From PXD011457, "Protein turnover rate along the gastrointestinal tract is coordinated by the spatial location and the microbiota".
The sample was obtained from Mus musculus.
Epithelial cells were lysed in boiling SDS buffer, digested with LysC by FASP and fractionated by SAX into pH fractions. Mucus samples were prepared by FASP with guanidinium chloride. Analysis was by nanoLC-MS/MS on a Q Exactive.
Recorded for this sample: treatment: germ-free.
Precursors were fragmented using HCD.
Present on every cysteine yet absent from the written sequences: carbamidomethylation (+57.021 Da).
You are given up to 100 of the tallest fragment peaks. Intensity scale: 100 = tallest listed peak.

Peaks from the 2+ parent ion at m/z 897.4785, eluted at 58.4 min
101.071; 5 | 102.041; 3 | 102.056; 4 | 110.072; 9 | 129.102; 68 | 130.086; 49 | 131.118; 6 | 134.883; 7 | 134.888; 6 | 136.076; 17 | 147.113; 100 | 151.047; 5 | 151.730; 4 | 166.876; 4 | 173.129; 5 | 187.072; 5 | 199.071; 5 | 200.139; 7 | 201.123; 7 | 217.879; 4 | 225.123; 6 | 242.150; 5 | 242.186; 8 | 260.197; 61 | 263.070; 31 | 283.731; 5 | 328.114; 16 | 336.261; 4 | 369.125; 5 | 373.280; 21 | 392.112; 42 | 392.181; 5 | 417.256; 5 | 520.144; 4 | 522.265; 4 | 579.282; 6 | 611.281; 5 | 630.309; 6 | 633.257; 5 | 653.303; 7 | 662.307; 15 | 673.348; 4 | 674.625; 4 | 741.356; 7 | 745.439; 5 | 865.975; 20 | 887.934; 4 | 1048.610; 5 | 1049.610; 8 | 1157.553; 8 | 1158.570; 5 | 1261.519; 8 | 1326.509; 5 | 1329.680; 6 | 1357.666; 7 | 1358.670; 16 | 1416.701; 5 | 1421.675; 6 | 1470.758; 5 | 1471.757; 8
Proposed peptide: M[Oxidation]DELQLFRGDTVLLK (99%)
PTMs: oxidation on M1
Formula: C79H132N20O25S
Calculated monoisotopic mass: 1792.9393 Da
Precursor mass error: +1.7 ppm
Cleavages seen: 9 of 14
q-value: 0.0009
From protein: Transitional endoplasmic reticulum ATPase (Vcp, Q01853)
Organism: Mus musculus
Measured neutral mass: 1792.942 Da
Stretches of unproven order: M1-D2, L4-Q5, F7-R8, G9-D10, T11-V12
Fragment assignments:
* 147.113 = y1
* 260.197 = y2
* 373.280 = y3
* 745.439 = y7
* 1048.610 = y9
* 263.070 = b2
* 392.112 = b3
* 633.257 = b5
* 611.281 = b10++
* 1421.675 = b12
* 129.102 = y1-H2O
* 130.086 = y1-NH3
* 242.186 = y2-H2O
* 199.071 = b2-CH4SO
* 328.114 = b3-CH4SO
* 1157.553 = b10-CH4SO
* 1357.666 = b12-CH4SO
* 1470.758 = b13-CH4SO
* 173.129 = int TV-CO
* 201.123 = int TV
* 242.150 = int LQ
* 101.071 = immonium Q
* 102.056 = immonium E
* 1471.757 = b13-CH4SO isotope